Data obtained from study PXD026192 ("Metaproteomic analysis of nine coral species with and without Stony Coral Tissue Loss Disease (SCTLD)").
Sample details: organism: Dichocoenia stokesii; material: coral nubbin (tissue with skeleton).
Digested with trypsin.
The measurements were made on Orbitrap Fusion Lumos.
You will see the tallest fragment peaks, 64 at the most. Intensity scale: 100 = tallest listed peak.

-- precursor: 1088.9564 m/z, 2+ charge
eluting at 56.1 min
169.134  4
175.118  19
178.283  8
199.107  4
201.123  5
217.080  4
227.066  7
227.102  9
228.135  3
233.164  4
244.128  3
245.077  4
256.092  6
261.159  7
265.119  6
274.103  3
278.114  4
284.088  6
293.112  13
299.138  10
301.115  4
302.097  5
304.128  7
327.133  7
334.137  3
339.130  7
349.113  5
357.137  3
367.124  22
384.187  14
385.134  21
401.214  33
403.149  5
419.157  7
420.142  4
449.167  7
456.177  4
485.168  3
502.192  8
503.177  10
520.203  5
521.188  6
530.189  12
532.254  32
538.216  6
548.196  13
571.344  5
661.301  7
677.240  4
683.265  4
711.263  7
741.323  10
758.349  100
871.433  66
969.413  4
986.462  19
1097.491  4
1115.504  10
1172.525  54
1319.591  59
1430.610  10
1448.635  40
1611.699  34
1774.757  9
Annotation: 175.118 [y_1], 199.107 [internal-PE-CO], 217.080 [a_2], 227.066 [b_2-H2O], 227.102 [internal-PE], 245.077 [b_2], 265.119 [internal-TY], 274.103 [a_3], 284.088 [b_3-H2O], 293.112 [internal-YE], 299.138 [internal-YY-CO], 302.097 [b_3], 327.133 [internal-YY], 334.137 [internal-EFG], 384.187 [y_3-NH3], 385.134 [b_4-H2O], 401.214 [y_3], 403.149 [b_4], 449.167 [internal-FGED], 456.177 [internal-YYE], 532.254 [y_4], 548.196 [b_5-H2O], 661.301 [y_5], 711.263 [b_6-H2O], 741.323 [y_6-NH3], 758.349 [y_6], 871.433 [y_7], 986.462 [y_8], 1097.491 [y_9-H2O], 1115.504 [y_9], 1172.525 [y_10], 1319.591 [y_11], 1448.635 [y_12], 1611.699 [y_13], 1774.757 [y_14]
Proposed sequence: EDGTYYEFGEDIPEMPER (prob. 99%)
Mods: none; Theoretical neutral mass: 2175.8943 Da; Precursor mass error: +1.8 ppm; Intensity explained: 78%; Precursor neutral mass: 2175.898 Da